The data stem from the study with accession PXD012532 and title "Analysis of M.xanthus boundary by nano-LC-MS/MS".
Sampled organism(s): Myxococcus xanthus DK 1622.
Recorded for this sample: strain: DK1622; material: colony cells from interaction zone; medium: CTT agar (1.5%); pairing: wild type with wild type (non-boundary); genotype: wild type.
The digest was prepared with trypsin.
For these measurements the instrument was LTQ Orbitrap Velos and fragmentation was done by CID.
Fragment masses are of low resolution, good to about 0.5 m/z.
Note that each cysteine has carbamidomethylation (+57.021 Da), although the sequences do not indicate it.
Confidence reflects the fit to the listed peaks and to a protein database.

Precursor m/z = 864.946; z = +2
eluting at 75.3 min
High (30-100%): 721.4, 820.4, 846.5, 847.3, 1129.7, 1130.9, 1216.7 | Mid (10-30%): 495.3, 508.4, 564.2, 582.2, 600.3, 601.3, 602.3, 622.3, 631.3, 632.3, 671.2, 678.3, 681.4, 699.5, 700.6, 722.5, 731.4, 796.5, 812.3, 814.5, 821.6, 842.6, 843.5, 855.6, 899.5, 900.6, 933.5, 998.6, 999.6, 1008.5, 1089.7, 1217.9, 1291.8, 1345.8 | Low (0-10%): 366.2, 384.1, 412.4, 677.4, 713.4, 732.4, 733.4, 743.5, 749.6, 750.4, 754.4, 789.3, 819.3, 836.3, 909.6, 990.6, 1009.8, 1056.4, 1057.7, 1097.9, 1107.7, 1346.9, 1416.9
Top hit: TPGGAESPVLVVNGFER
How sure: 99%
Molecular formula: C76H121N21O25 | Calculated mass: 1727.8842 Da | Share of listed intensity explained: 51% | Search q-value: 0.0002 | Source protein: N-acetylmuramoyl-L-alanine amidase (MXAN_2814, Q1D8J2)
Peak identities:
- 508.4: y4
- 622.3: y5
- 721.4: y6
- 820.4: y7
- 933.5: y8
- 1129.7: y10
- 1216.7: y11
- 1345.8: y12
- 1416.9: y13
- 814.5: y16^2+
- 384.1: b5
- 600.3: b7
- 796.5: b9
- 909.6: b10
- 1008.5: b11
- 1107.7: b12
- 366.2: b5-18
- 495.3: b6-18
- 582.2: b7-18
- 990.6: b11-18
- 1089.7: b12-18
- 722.5: y6 isotope
- 821.6: y7 isotope
- 1130.9: y10 isotope
- 1346.9: y12 isotope